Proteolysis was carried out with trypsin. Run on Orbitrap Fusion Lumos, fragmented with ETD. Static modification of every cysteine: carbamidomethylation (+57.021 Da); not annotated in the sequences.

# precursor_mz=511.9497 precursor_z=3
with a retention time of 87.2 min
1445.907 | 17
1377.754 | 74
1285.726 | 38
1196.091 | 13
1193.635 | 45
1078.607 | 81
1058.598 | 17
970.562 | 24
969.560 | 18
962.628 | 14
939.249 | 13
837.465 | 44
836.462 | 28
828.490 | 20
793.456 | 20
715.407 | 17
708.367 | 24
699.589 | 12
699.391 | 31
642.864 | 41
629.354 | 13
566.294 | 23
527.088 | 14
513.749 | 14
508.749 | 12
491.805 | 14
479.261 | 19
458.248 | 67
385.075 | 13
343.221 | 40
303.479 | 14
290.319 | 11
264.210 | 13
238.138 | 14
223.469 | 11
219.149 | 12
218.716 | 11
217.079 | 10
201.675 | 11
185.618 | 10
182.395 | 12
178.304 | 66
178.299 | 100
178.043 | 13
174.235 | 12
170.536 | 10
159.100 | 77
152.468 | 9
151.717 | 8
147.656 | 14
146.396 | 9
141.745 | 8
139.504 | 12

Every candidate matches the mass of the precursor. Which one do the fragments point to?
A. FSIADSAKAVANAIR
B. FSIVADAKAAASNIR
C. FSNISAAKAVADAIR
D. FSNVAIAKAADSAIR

FSNISAAKAVADAIR, option C.

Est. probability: 0.99
Annotated peaks: 715.407 [y7] | 159.100 [z1 +R] | 343.221 [z3 +AI] | 458.248 [z4 +D] | 699.391 [z7 +AVA] | 969.560 [z10 +AAK] | 479.261 [c4] | 566.294 [c5 +S] | 708.367 [c7 +AA] | 836.462 [c8 +K] | 828.490 [z8+H] | 970.562 [z10+H]